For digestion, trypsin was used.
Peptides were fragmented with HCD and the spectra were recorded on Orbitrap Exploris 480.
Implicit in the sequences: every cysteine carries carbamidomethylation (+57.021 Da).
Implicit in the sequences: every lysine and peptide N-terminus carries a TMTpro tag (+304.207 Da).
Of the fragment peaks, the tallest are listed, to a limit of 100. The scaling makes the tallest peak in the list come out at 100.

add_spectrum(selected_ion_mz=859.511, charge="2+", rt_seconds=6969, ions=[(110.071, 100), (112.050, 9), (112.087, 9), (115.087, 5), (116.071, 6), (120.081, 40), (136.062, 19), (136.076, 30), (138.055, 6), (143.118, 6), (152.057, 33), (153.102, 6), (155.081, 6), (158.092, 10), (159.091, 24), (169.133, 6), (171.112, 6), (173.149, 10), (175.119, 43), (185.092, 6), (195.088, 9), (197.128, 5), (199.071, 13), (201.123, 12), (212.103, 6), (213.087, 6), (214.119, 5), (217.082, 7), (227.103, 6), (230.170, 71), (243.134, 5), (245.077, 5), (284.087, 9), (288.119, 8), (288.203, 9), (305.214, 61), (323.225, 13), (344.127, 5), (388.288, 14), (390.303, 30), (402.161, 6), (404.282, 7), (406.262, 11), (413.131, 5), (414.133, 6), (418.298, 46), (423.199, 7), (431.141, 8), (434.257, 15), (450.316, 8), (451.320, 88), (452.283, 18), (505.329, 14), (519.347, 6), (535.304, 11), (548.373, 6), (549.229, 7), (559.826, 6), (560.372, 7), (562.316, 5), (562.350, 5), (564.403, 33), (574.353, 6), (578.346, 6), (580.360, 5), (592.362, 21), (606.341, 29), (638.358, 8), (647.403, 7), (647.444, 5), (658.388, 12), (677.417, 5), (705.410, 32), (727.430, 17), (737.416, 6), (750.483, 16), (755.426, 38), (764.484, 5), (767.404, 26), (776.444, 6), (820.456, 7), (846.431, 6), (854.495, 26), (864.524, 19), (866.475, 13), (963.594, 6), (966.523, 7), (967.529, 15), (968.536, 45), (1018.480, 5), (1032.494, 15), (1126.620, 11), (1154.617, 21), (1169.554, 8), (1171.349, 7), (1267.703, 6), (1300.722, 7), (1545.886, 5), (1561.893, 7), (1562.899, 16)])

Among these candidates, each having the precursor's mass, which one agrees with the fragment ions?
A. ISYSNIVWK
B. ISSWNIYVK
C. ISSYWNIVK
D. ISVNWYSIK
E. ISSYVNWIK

ISSYVNWIK, listed as E.

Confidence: 99%
Annotated peaks: y1+ +K = 451.320 | y2+ +I = 564.403 | y3+ +W = 750.483 | y4+ +N = 864.524 | y5+ +V = 963.594 | y8+ +SSY = 1300.722 | b1+ +I = 418.298 | b2+ +S = 505.329 | b3+ +S = 592.362 | b4+ +Y = 755.426 | b5+ +V = 854.495 | b6+ +N = 968.536 | b7+ +W = 1154.617 | b8+ +I = 1267.703 | b3-H2O+ = 574.353 | b4-H2O+ = 737.416 | a1+ = 390.303 | a4+ = 727.430 | a7+ = 1126.620 | Y immonium = 136.076 | W immonium = 159.091 | intact tag = 305.214